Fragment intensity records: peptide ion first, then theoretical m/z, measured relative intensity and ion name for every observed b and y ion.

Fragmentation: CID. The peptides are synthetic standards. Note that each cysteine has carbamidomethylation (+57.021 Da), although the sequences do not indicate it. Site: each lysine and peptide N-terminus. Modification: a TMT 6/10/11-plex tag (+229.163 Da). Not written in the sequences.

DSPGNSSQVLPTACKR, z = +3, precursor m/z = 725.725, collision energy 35
1301.756 : 1.00% = y9, 1214.621 : 16.00% = b10, 1173.698 : 5.00% = y8, 1101.537 : 18.01% = b9, 1074.629 : 18.01% = y7,
1002.469 : 42.99% = b8, 1001.027 : 25.00% = b15²⁺, 961.545 : 100.00% = y6, 915.988 : 52.98% = y15²⁺, 874.410 : 10.00% = b7,
872.472 : 43.99% = y14²⁺, 864.492 : 9.00% = y5, 823.946 : 6.00% = y13²⁺, 795.435 : 4.00% = y12²⁺, 787.378 : 17.00% = b6,
763.445 : 4.00% = y4, 738.414 : 5.00% = y11²⁺, 700.346 : 32.01% = b5, 694.898 : 37.99% = y10²⁺, 692.407 : 12.00% = y3,
651.382 : 5.00% = y9²⁺, 587.352 : 14.00% = y8²⁺, 586.303 : 10.00% = b4, 537.818 : 24.00% = y7²⁺, 532.377 : 1.00% = y2,
529.282 : 3.00% = b3, 481.276 : 29.00% = y6²⁺, 432.229 : 25.00% = b2, 382.226 : 2.00% = y4²⁺, 346.707 : 4.00% = y3²⁺,
345.197 : 24.00% = b1, 266.692 : 2.00% = y2²⁺

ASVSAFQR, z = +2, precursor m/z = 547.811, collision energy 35
920.504 : 47.00% = b7, 794.416 : 52.98% = y7, 792.445 : 60.99% = b6, 707.383 : 14.00% = y6, 645.377 : 100.00% = b5,
608.315 : 22.00% = y5, 574.340 : 32.01% = b4, 521.283 : 8.00% = y4, 487.308 : 25.00% = b3, 450.246 : 5.00% = y3,
388.239 : 20.00% = b2, 303.178 : 4.00% = y2, 301.207 : 23.00% = b1, 175.119 : 18.99% = y1

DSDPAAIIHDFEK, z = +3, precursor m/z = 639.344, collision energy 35
1130.641 : 1.00% = y7, 1017.557 : 15.00% = y6, 1012.551 : 56.98% = b8, 904.473 : 66.99% = y5, 899.467 : 58.98% = b7,
786.383 : 68.99% = b6, 770.878 : 24.00% = b12²⁺, 767.414 : 89.01% = y4, 742.901 : 1.00% = y11²⁺, 715.346 : 15.00% = b5,
706.356 : 18.99% = b11²⁺, 685.388 : 100.00% = y10²⁺, 652.387 : 62.01% = y3, 644.309 : 2.00% = b4, 632.822 : 1.00% = b10²⁺,
601.343 : 7.00% = y8²⁺, 575.309 : 20.00% = b9²⁺, 565.824 : 5.00% = y7²⁺, 547.256 : 89.99% = b3, 509.282 : 11.00% = y6²⁺,
505.318 : 24.00% = y2, 452.740 : 46.00% = y5²⁺, 432.229 : 1.00% = b2, 376.276 : 26.00% = y1, 345.197 : 2.00% = b1,
253.163 : 10.00% = y2²⁺

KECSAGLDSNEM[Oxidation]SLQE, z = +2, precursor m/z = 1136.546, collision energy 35
1649.821 : 11.54% = b11, 1520.778 : 11.54% = b10, 1406.735 : 7.69% = b9, 1319.703 : 100.00% = b8, 1204.676 : 19.23% = b7,
1091.592 : 11.54% = b6, 1063.019 : 57.71% = b15²⁺, 1034.570 : 19.23% = b5, 998.990 : 30.76% = b14²⁺, 963.533 : 7.69% = b4,
953.388 : 19.23% = y8, 942.448 : 26.93% = b13²⁺, 898.932 : 26.93% = b12²⁺, 876.501 : 7.69% = b3, 825.414 : 38.45% = b11²⁺,
760.893 : 15.38% = b10²⁺, 752.313 : 3.85% = y6, 716.471 : 11.54% = b2, 660.355 : 50.00% = b8²⁺, 587.428 : 7.69% = b1

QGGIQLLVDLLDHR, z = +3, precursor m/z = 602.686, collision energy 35
1494.873 : 2.00% = b12, 1266.762 : 1.00% = b10, 1153.678 : 14.00% = b9, 1093.636 : 8.00% = y9, 1038.651 : 8.00% = b8,
980.552 : 22.00% = y8, 939.582 : 28.00% = b7, 867.468 : 83.01% = y7, 826.498 : 93.99% = b6, 816.470 : 14.00% = b13²⁺,
768.400 : 100.00% = y6, 724.915 : 3.00% = y13²⁺, 713.414 : 89.99% = b5, 696.404 : 2.00% = y12²⁺, 653.373 : 27.00% = y5,
585.356 : 41.99% = b4, 547.322 : 10.00% = y9²⁺, 540.289 : 46.00% = y4, 490.780 : 16.00% = y8²⁺, 472.272 : 30.00% = b3,
434.238 : 22.00% = y7²⁺, 427.205 : 31.01% = y3, 415.250 : 2.00% = b2, 384.704 : 8.00% = y6²⁺, 358.229 : 3.00% = b1,
327.190 : 17.00% = y5²⁺, 312.178 : 60.99% = y2, 270.648 : 1.00% = y4²⁺, 175.119 : 2.00% = y1

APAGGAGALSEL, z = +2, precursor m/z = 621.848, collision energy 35
982.552 : 40.93% = b10, 942.489 : 59.07% = y11, 895.520 : 100.00% = b9, 782.436 : 68.19% = b8, 774.399 : 27.28% = y9,
717.378 : 4.55% = y8, 711.399 : 9.09% = b7, 660.356 : 4.55% = y7, 654.377 : 22.72% = b6, 589.319 : 22.72% = y6,
583.340 : 9.09% = b5, 532.298 : 4.55% = y5, 526.319 : 9.09% = b4, 469.297 : 31.81% = b3, 461.261 : 27.28% = y4,
348.177 : 31.81% = y3, 301.207 : 45.44% = b1, 261.145 : 9.09% = y2

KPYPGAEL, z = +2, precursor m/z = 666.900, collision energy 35
1072.656 : 4.00% = b6, 1001.618 : 2.00% = b5, 847.544 : 33.01% = b3, 746.372 : 16.00% = y7, 684.481 : 1.00% = b2,
649.319 : 2.00% = y6, 601.353 : 100.00% = b7²⁺, 587.428 : 79.00% = b1, 536.831 : 25.00% = b6²⁺, 501.313 : 26.00% = b5²⁺,
486.256 : 40.99% = y5, 472.802 : 1.00% = b4²⁺

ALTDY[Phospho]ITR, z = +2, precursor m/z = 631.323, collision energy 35
1087.527 : 52.98% = b7, 986.480 : 62.99% = b6, 961.439 : 68.02% = y7, 873.396 : 56.98% = b5, 848.355 : 87.01% = y6,
747.307 : 25.00% = y5, 632.280 : 1.00% = y4, 515.339 : 54.98% = b3, 481.223 : 1.00% = y7²⁺, 414.291 : 89.99% = b2,
389.251 : 9.00% = y3, 301.207 : 100.00% = b1, 276.167 : 23.00% = y2

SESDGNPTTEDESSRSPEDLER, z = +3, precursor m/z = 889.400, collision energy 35
1578.661 : 1.00% = b13, 1491.628 : 6.00% = b12, 1419.635 : 1.00% = y12, 1362.586 : 28.00% = b11, 1304.608 : 3.00% = y11,
1247.559 : 17.00% = b10, 1246.541 : 46.00% = b21²⁺, 1182.020 : 4.00% = b20²⁺, 1175.565 : 5.00% = y10, 1125.478 : 71.00% = b19²⁺,
1118.516 : 3.00% = b9, 1110.978 : 17.00% = y20²⁺, 1067.964 : 17.00% = b18²⁺, 1017.469 : 5.00% = b8, 1009.948 : 100.00% = y18²⁺,
1003.443 : 4.00% = b17²⁺, 1001.501 : 14.00% = y8, 954.916 : 8.00% = b16²⁺, 916.421 : 2.00% = b7, 911.400 : 13.00% = b15²⁺,
875.890 : 3.00% = y15²⁺, 845.400 : 22.00% = y7, 825.366 : 6.00% = y14²⁺, 819.368 : 34.01% = b6, 774.842 : 3.00% = y13²⁺,
758.368 : 15.00% = y6, 710.321 : 13.00% = y12²⁺, 705.325 : 5.00% = b5, 661.315 : 2.00% = y5, 652.807 : 64.99% = y11²⁺,
648.304 : 62.99% = b4, 588.286 : 15.00% = y10²⁺, 544.770 : 3.00% = y9²⁺, 533.277 : 6.00% = b3, 532.273 : 14.00% = y4,
501.254 : 1.00% = y8²⁺, 446.245 : 7.00% = b2, 417.246 : 49.00% = y3, 317.202 : 2.00% = b1, 304.162 : 1.00% = y2

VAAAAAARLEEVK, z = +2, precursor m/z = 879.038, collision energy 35
1428.837 : 18.01% = y12, 1381.800 : 17.00% = b12, 1357.800 : 9.00% = y11, 1286.763 : 9.00% = y10, 1282.732 : 27.00% = b11,
1215.726 : 7.00% = y9, 1153.689 : 16.00% = b10, 1144.689 : 8.00% = y8, 1073.652 : 7.00% = y7, 1024.646 : 2.00% = b9,
1002.615 : 5.00% = y6, 911.562 : 8.00% = b8, 846.513 : 100.00% = y5, 755.461 : 10.00% = b7, 733.429 : 8.00% = y4,
714.922 : 5.00% = y12²⁺, 691.404 : 5.00% = b12²⁺, 684.424 : 9.00% = b6, 679.404 : 4.00% = y11²⁺, 643.885 : 4.00% = y10²⁺,
641.869 : 11.00% = b11²⁺, 613.387 : 10.00% = b5, 604.387 : 13.00% = y3, 577.348 : 6.00% = b10²⁺, 572.848 : 2.00% = y8²⁺,
542.350 : 12.00% = b4, 537.329 : 1.00% = y7²⁺, 475.344 : 21.00% = y2, 471.313 : 12.00% = b3, 400.276 : 8.00% = b2,
376.276 : 22.00% = y1, 329.239 : 8.00% = b1

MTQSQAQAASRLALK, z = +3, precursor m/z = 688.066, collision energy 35
1146.578 : 9.09% = b9, 1075.540 : 9.09% = b8, 1058.688 : 3.03% = y8, 1004.503 : 12.12% = b7, 987.651 : 3.03% = y7,
876.445 : 18.18% = b6, 851.494 : 100.00% = y14²⁺, 843.962 : 21.22% = b14²⁺, 829.582 : 9.09% = y5, 805.408 : 18.18% = b5,
800.970 : 27.27% = y13²⁺, 787.420 : 27.27% = b13²⁺, 751.901 : 9.09% = b12²⁺, 736.941 : 33.33% = y12²⁺, 695.359 : 12.12% = b11²⁺,
677.349 : 9.09% = b4, 673.481 : 84.86% = y4, 629.396 : 15.15% = y10²⁺, 593.877 : 9.09% = y9²⁺, 590.317 : 21.22% = b3,
560.397 : 33.33% = y3, 529.848 : 15.15% = y8²⁺, 494.329 : 6.06% = y7²⁺, 489.360 : 27.27% = y2, 462.258 : 9.09% = b2,
458.811 : 3.03% = y6²⁺, 376.276 : 30.30% = y1, 361.211 : 15.15% = b1

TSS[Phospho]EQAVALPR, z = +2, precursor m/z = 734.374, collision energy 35
1293.629 : 23.00% = b10, 1196.576 : 79.98% = b9, 1137.530 : 12.00% = y10, 1083.492 : 56.98% = b8, 1050.498 : 14.00% = y9,
1012.455 : 74.02% = b7, 913.387 : 39.99% = b6, 883.500 : 100.00% = y8, 842.349 : 36.01% = b5, 754.457 : 50.00% = y7,
714.291 : 62.99% = b4, 626.398 : 71.00% = y6, 585.248 : 5.00% = b3, 569.269 : 18.01% = y10²⁺, 555.361 : 66.99% = y5,
456.293 : 99.02% = y4, 442.253 : 2.00% = y8²⁺, 418.250 : 20.00% = b2, 385.256 : 52.00% = y3, 377.732 : 4.00% = y7²⁺,
331.218 : 35.01% = b1, 313.703 : 4.00% = y6²⁺, 278.184 : 1.00% = y5²⁺, 272.172 : 64.99% = y2

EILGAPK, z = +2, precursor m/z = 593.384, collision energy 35
827.555 : 24.00% = y6, 714.471 : 50.98% = y5, 713.440 : 47.00% = b5, 642.402 : 24.00% = b4, 601.387 : 29.00% = y4,
585.381 : 28.00% = b3, 544.366 : 10.00% = y3, 473.328 : 100.00% = y2, 472.297 : 43.99% = b2, 376.276 : 7.00% = y1,
359.213 : 38.99% = b1

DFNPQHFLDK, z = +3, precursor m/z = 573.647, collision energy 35
968.479 : 3.00% = b6, 888.514 : 24.00% = y5, 831.420 : 87.01% = b5, 751.455 : 87.99% = y4, 703.361 : 3.00% = b4,
687.872 : 10.00% = y9²⁺, 672.333 : 26.00% = b9²⁺, 614.819 : 29.00% = b8²⁺, 606.308 : 60.01% = b3, 604.387 : 99.02% = y3,
558.277 : 100.00% = b7²⁺, 557.316 : 18.99% = y7²⁺, 508.790 : 2.00% = y6²⁺, 492.266 : 15.00% = b2, 491.303 : 50.00% = y2,
484.743 : 89.01% = b6²⁺, 444.761 : 56.98% = y5²⁺, 376.276 : 41.99% = y1, 345.197 : 7.00% = b1